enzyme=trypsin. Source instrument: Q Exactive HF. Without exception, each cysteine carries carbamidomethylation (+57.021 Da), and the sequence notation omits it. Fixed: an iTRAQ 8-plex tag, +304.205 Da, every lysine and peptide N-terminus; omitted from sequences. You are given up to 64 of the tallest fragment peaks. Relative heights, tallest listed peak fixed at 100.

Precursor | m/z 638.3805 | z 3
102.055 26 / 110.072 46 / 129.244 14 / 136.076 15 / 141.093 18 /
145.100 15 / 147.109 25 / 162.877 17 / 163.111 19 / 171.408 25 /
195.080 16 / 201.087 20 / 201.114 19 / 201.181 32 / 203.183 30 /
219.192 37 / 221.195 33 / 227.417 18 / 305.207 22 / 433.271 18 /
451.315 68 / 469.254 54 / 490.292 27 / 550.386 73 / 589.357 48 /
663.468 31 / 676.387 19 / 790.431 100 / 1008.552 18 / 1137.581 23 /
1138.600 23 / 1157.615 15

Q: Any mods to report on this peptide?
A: No modifications to list.

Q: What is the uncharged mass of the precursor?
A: 1912.120 Da, from (m/z − 1.00728) × 3.

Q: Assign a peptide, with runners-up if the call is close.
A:
* GAGVSNFAELIVK, probability 0.99

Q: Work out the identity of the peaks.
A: 790.431 b(6); 550.386 y(2); 451.315 y(1); 589.357 b(4); 663.468 y(3); 490.292 b(3); 102.055 E immonium; 1137.581 b(9); 201.087 internal AE; 676.387 b(5); 433.271 b(2); 1008.552 b(8)

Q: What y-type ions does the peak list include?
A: y1, y2 and y3.

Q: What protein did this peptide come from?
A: Receptor-type tyrosine-protein phosphatase U (PTPRU, A0A452F7N0), residues 277 to 289; the same sequence is also encoded elsewhere (other genes: 7).

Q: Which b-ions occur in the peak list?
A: b2, b3, b4, b5, b6, b8 and b9.

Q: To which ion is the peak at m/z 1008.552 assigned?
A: The ion observed at m/z 1008.552 is b(8). It represents the first 8 residues (GAGVSNFA), charge 1+.